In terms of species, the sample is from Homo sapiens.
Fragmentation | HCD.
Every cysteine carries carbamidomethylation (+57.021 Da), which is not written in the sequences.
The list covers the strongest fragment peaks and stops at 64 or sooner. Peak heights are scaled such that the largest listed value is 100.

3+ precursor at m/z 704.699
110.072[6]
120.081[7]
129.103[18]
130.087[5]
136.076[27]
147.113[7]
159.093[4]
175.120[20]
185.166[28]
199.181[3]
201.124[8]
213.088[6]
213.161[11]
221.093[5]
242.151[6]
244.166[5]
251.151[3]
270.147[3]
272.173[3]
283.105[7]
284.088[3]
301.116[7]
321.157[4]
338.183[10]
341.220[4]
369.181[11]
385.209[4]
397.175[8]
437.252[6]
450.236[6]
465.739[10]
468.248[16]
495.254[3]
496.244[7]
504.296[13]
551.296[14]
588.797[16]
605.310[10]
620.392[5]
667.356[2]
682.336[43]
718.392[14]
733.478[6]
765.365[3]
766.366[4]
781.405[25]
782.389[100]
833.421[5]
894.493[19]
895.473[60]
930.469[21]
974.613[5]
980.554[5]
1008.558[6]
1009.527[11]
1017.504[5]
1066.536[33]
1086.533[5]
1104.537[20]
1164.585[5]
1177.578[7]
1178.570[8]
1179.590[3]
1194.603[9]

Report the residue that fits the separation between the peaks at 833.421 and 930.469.
Subtraction gives 97.048, which matches the residue mass of proline (P) (97.053).

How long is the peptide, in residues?
Peptide length = 18 residues.

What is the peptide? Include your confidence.
RALYYDLISSPDIHGTYK (very high, 99%)

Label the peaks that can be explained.
110.072 -> imm H; 129.103 -> y1-H2O; 130.087 -> y1-NH3; 136.076 -> imm Y; 147.113 -> y1; 201.124 -> int. IS; 213.088 -> int. PD; 251.151 -> int. IH; 385.209 -> int. ISSP; 450.236 -> y4-H2O; 465.739 -> y8++; 468.248 -> y4; 504.296 -> b4; 605.310 -> y5; 667.356 -> b5; 718.392 -> y6; 765.365 -> b6-NH3; 782.389 -> b6; 833.421 -> y7; 895.473 -> b7; 930.469 -> y8; 1008.558 -> b8; 1017.504 -> y9; 1086.533 -> y10-H2O; 1104.537 -> y10

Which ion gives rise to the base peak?
m/z 782.389 is identified as b6, representing the first 6 residues (RALYYD), charge 1+.

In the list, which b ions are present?
b4, b5, b6, b7 and b8.

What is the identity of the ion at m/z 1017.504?
Peak m/z 1017.504 -> y9: the last 9 residues (SPDIHGTYK), charge 1+.

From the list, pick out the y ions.
y1, y4, y5, y6, y7, y8, y9 and y10.